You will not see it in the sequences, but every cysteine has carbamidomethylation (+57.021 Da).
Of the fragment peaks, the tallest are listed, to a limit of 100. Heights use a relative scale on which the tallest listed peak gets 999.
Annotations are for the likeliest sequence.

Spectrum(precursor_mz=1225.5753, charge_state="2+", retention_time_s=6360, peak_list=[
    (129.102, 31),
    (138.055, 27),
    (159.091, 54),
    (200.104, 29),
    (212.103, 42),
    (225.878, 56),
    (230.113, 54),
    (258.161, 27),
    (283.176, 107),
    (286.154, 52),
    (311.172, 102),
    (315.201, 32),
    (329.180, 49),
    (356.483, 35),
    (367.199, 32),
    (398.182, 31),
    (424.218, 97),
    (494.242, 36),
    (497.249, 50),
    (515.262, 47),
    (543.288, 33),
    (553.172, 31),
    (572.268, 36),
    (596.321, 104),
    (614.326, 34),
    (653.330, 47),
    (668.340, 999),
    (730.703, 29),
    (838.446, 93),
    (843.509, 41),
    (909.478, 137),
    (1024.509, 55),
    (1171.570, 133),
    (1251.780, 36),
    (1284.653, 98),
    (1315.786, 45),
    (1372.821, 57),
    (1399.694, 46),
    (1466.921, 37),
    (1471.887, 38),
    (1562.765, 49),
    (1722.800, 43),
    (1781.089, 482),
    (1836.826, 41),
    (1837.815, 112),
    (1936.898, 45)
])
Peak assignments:
129.102  y1-H2O
159.091  imm. W
212.103  b3-H2O
230.113  b3
258.161  int. VW-CO
286.154  int. VW
311.172  b4-H2O
329.180  b4
367.199  y3
424.218  y4
497.249  b5-H2O
515.262  b5
553.172  int. NCYD
596.321  b6-H2O
614.326  b6
668.340  y6
838.446  y8
909.478  y9
1024.509  y10
1171.570  y11
1284.653  y12
1399.694  y13
1562.765  y14
1722.800  y15
1836.826  y16
Proposed peptide: AGTVWVNCYDIFDAGIPFGGYK - 99%
Modified residues: only the fixed ones
Formula: C115H160N26O32S
Precursor mass error: -2.1 ppm
Explained intensity: 64%
Cleavages seen: 15 of 21
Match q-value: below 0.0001
Source protein: Aldehyde dehydrogenase family 2 member B7a (ALDH2B7a, A0A3Q7FSE5)
Species: Solanum lycopersicum
Order not fixed by the main ion series: A1-T3, G15-I16, P17-F18, G20-K22
Probably mixed in: AQGVDTVPVLVGPVSYLLLSKPAK, 2+, precursor 1226.21. Ions: b2 200.104, y3 315.201, b6 572.268, y13 1372.821, y14 1471.887, y17 1781.089

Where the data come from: Species of origin: Solanum lycopersicum. Proteomes of tomato Micro-Tom wild type and gh3 mutant stamens are compared. Stamens from 10 mm buds were sampled under normal conditions and after 5 days of heat stress. The design tests genotype and heat effects. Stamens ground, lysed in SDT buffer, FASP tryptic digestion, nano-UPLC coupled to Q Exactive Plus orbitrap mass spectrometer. Recorded for this sample: strain: Micro-Tom; material: stamens from 10 mm floral buds. Peptides were generated by digestion with trypsin.